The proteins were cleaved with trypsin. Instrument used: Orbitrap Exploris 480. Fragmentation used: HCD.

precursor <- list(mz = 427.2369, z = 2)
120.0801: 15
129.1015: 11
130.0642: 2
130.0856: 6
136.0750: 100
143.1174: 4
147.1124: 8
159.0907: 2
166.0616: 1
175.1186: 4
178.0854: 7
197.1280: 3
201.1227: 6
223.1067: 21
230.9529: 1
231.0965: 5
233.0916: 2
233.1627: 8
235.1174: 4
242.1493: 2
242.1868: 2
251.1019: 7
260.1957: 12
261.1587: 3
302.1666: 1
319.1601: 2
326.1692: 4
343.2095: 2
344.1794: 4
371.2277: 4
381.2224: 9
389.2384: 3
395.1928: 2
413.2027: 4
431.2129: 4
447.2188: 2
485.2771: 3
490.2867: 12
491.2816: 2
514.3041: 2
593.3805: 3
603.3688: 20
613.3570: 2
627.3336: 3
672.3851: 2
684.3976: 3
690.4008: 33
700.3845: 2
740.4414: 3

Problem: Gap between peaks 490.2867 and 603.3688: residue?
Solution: For a gap of 113.0821, the match is leucine or isoleucine (L/I), with residue mass 113.0841.

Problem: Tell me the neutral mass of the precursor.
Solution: Computed: 852.459 Da. Method: (m/z − 1.00728) × 2.

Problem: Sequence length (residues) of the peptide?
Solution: Number of residues: 7.

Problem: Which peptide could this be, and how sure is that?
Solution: YSLTELK
P(correct): 0.99

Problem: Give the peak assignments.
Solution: y1-H2O 129.1015, y1-NH3 130.0856, imm(Y) 136.0750, y1 147.1124, SL internal 201.1227, a2 223.1067, TE internal 231.0965, b2-H2O 233.0916, y2-H2O 242.1868, b2 251.1019, y2 260.1957, LTE-H2O internal 326.1692, LTE internal 344.1794, y3-H2O 371.2277, y3 389.2384, SLTE internal 431.2129, b4-H2O 447.2188, y4 490.2867, y5 603.3688, y6-H2O 672.3851, y6 690.4008

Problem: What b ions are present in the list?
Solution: b2.

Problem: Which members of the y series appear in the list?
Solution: y1, y2, y3, y4, y5 and y6.

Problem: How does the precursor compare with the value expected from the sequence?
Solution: Against the calculated m/z of 427.2369, the error is 0.0 ppm.

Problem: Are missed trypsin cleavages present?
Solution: The peptide contains none.